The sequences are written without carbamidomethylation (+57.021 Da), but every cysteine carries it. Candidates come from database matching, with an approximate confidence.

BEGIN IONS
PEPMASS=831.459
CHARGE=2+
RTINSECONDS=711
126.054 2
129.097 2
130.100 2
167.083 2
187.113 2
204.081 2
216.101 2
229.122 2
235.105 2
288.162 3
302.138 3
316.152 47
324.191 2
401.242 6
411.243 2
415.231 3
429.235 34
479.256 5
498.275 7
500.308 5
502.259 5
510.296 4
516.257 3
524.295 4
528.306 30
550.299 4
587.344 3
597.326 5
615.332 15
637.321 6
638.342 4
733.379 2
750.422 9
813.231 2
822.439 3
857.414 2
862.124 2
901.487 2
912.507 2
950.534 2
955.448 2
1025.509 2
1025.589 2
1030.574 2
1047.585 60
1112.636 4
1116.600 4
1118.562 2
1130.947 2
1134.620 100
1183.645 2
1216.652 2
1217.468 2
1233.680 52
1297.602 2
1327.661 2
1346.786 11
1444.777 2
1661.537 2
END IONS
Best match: SDIIVSPSILSANFAK (prob. 99%)
Molecular formula: C75H124N18O24 | Bonds covered: 10 of 15
Fragment assignments:
316.15: b3
401.24: a4
429.24: b4
479.26: y4
500.31: a5
510.30: b5-H2O
524.30: y10 2+
528.31: b5
550.30: y5
587.34: a6
597.33: b6-H2O
615.33: b6
637.32: y6
733.38: y7-NH3
750.42: y7
822.44: precursor-H2O 2+
912.51: b9
950.53: y9
1025.59: b10
1030.57: y10-NH3
1047.59: y10
1112.64: b11
1116.60: y11-H2O
1134.62: y11
1183.65: b12
1216.65: y12-NH3
1233.68: y12
1346.79: y13
1444.78: b14

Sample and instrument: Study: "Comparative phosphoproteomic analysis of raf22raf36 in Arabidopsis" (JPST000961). Taxonomy: Arabidopsis thaliana. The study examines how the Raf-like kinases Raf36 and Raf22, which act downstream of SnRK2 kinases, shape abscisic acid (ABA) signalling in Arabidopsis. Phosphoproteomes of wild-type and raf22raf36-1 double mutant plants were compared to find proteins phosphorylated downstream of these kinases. Proteins were subjected to digestion with trypsin. Mass spectrometer: TripleTOF 5600.